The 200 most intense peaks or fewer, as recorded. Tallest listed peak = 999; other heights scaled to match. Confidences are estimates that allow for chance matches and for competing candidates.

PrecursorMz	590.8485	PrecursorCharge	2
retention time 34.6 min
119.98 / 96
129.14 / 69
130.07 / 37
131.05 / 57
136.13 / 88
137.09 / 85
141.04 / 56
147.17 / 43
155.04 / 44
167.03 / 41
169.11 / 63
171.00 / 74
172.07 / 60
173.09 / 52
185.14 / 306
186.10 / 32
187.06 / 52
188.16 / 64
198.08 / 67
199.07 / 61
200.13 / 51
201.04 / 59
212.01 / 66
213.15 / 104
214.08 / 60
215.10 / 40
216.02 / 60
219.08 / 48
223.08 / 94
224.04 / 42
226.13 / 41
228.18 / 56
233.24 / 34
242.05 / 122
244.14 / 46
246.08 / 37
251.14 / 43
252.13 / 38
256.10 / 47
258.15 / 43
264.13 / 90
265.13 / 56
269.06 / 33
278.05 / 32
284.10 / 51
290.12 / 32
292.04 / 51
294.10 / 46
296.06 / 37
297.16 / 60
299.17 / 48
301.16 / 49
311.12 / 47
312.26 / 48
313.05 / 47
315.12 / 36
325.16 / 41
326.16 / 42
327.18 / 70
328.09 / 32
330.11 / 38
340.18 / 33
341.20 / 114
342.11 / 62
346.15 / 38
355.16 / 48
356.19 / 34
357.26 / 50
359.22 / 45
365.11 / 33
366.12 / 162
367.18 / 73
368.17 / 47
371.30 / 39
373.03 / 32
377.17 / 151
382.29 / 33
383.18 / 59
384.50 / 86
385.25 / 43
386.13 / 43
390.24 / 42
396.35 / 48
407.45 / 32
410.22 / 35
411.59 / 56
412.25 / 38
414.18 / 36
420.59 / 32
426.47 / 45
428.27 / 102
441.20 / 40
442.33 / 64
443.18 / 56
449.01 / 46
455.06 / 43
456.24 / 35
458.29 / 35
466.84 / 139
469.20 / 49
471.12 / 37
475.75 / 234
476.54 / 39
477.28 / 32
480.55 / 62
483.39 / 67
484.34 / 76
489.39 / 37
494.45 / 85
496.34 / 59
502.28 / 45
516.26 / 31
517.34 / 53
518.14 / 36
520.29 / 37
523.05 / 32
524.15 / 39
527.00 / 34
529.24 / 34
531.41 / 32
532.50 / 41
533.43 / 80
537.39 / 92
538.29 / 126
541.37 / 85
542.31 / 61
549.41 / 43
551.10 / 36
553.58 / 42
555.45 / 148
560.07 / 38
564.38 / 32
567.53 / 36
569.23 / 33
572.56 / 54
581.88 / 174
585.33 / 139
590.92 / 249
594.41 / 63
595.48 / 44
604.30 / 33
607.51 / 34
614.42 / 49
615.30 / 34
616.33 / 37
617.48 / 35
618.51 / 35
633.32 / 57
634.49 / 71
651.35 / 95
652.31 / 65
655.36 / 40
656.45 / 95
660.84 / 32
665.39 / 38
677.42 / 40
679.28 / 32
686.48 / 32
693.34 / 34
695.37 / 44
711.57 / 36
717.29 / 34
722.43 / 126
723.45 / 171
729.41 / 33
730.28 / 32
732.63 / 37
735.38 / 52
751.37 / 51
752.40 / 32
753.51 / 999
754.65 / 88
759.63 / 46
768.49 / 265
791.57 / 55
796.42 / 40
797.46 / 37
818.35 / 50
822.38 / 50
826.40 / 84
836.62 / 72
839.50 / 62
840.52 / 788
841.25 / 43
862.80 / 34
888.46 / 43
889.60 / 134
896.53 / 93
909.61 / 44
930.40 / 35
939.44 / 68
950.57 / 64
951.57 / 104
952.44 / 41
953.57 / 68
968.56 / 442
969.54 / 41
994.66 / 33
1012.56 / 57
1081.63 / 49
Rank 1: VLQSPATTVVR[Label:13C(6)15N(4)]
Certainty: very strong, 99%
PTMs: a heavy SILAC label on R11
Monoisotopic mass: 1179.6851 Da
Taxon: Homo sapiens
Explained peaks:
185.14 → y1 or a2
213.15 → b2
341.20 → b3
377.17 → y7^2
410.22 → b4-18
428.27 → b4
484.34 → y4
541.37 → y10^2
581.88 → parent-18^2
585.33 → y5
656.45 → y6
753.51 → y7
754.65 → y7 13C
840.52 → y8
950.57 → y9-18
951.57 → y9-17
952.44 → y9-17 13C
968.56 → y9
969.54 → y9 13C
1081.63 → y10

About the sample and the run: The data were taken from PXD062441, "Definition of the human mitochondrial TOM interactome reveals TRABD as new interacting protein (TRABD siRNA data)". Sample from Homo sapiens. Digestion was done with trypsin. Instrument: Orbitrap Ascend, HCD. Fragment m/z values are accurate only to about 0.5.